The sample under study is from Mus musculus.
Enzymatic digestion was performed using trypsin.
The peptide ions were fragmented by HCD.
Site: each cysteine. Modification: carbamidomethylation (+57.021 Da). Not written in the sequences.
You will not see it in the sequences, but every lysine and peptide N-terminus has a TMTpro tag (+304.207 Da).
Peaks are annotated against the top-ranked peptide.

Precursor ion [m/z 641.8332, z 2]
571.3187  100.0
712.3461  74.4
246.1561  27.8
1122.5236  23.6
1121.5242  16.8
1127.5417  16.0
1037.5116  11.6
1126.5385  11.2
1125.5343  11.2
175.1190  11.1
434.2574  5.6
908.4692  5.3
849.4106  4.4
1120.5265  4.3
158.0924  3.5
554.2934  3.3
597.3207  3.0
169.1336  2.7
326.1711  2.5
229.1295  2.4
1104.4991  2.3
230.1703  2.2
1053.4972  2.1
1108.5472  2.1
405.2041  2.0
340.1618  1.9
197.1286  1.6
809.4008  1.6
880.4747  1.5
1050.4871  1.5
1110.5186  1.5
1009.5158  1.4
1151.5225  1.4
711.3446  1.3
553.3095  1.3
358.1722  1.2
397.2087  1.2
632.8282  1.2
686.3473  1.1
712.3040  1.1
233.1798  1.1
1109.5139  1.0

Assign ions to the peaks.
175.1190: y1 +R, 246.1561: y2 +A, 571.3187: y5 +PVE, 686.3473: y6 +D, 849.4106: y7 +Y, 434.2574: b1 +E, 597.3207: b2 +Y, 712.3461: b3 +D, 809.4008: b4 +P, 908.4692: b5 +V, 1037.5116: b6 +E, 1108.5472: b7 +A, 158.0924: y1-NH3, 229.1295: y2-NH3, 358.1722: y3-NH3, 553.3095: y5-H2O, 554.2934: y5-NH3, 880.4747: a5, 1009.5158: a6, 632.8282: prec-H2O++, 169.1336: PV-CO internal, 197.1286: PV internal, 326.1711: PVE internal, 397.2087: PVEA internal

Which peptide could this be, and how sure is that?
EYDPVEAR (prob. 99%)

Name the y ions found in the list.
y1, y2, y5, y6 and y7.